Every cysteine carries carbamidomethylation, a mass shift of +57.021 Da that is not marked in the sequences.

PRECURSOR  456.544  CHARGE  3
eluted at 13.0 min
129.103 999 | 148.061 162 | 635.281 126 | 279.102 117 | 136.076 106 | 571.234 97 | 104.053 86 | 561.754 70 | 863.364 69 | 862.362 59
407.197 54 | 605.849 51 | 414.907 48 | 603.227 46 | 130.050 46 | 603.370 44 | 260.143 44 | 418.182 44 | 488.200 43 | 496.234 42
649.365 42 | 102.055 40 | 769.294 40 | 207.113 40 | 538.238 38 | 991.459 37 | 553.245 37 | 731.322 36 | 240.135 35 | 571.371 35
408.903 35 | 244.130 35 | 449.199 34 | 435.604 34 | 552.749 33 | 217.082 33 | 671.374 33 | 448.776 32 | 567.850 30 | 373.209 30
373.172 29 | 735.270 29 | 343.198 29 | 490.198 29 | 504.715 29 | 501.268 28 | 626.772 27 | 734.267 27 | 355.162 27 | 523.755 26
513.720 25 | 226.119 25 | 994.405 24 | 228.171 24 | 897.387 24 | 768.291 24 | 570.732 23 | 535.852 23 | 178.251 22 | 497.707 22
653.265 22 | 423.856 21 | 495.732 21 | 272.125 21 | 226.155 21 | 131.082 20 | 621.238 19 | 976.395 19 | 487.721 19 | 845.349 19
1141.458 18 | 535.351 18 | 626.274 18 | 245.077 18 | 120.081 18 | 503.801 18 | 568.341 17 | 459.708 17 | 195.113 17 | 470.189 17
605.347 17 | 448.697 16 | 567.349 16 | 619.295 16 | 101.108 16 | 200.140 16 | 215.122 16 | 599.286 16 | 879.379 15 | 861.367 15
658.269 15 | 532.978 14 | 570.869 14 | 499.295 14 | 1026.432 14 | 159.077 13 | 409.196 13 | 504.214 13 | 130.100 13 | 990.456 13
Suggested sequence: VKDEKDDMKME (99%)
Explained intensity: 17%
Bond coverage: 9 of 10
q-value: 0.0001
Source protein: Protein LLP homolog (LLPH, Q9BRT6)
Neutral mass: 1366.610 Da
Residues whose order the peaks leave open: V1-K2
Peaks accounted for: 101.108 -> Imm-K | 102.055 -> Imm-E | 104.053 -> Imm-M | 130.050 -> y1-H2O | 148.061 -> y1 | 228.171 -> b2 | 279.102 -> y2 | 343.198 -> b3 | 407.197 -> y3 | 448.697 -> y7++ | 504.214 -> y8-H2O++ | 538.238 -> y4 | 570.732 -> y9++ | 653.265 -> y5 | 768.291 -> y6

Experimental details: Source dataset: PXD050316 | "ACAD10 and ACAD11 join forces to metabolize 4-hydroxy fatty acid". Organism(s): Homo sapiens. Recorded for this sample: material: cell lysate affinity pull-down; extract: anti-HA pull-down. enzyme=Glu-C. The measurements used Orbitrap Fusion Lumos as the mass spectrometer and HCD for fragmentation.